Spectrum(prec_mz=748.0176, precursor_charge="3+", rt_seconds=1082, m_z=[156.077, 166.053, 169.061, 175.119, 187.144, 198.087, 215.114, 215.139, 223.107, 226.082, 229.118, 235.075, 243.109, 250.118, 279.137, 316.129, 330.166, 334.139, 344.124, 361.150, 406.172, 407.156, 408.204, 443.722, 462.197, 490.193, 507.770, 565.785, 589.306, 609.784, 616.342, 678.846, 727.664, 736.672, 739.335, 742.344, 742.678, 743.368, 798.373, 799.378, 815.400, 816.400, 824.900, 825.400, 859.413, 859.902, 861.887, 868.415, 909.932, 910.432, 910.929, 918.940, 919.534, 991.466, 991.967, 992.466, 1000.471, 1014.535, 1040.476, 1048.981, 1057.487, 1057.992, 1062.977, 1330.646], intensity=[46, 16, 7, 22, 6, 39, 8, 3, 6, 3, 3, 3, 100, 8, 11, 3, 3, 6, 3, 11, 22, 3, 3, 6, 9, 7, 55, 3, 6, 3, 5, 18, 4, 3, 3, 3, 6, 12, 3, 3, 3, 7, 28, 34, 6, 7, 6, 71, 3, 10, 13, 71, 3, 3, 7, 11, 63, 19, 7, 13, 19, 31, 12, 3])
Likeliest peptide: (cam)-ANYTSYENIDKAPEERER
P(correct): 80%
Next best: other, probability 20%
Explained peaks: y1 (175.119), a2 (215.114), b2-NH3 (226.082), internal ID (229.118), b2 (243.109), b3 (406.172), internal YEN (407.156), y6^2 (408.204), y7^2 (443.722), b4-NH3 (490.193), y8^2 (507.770), y4 (589.306), y11^2 (678.846), prec-NH3^3 (742.344), prec-NH3^3 M+1 (742.678), y12^2 (743.368), y6-NH3 (798.373), y6 (815.400), y13^2 (824.900), y13^2 M+1 (825.400), y14-H2O^2 (859.413), y14-NH3^2 (859.902), y14^2 (868.415), y15-H2O^2 (909.932), y15-NH3^2 (910.432), y15-NH3^2 M+1 (910.929), y15^2 (918.940), y16-H2O^2 (991.466), y16-H2O^2 M+1 (991.967), y16-H2O^2 M+2 (992.466), y16^2 (1000.471), y8 (1014.535), y17-NH3^2 (1048.981), y17^2 (1057.487), y17^2 M+1 (1057.992)

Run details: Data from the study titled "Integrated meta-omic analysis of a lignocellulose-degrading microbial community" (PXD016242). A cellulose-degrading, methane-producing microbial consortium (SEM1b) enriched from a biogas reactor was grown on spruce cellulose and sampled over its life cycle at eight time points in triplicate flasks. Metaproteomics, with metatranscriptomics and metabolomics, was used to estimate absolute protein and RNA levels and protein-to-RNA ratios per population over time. Sample conditions: organism: SEM1b microbial consortium (Ruminiclostridium thermocellum, Coprothermobacter proteolyticus, Methanothermobacter thermautotrophicus and others); material: cells from culture; medium: spruce cellulose medium; time: 23 h. Peptides were generated by digestion with trypsin. Instrument: Q Exactive, HCD.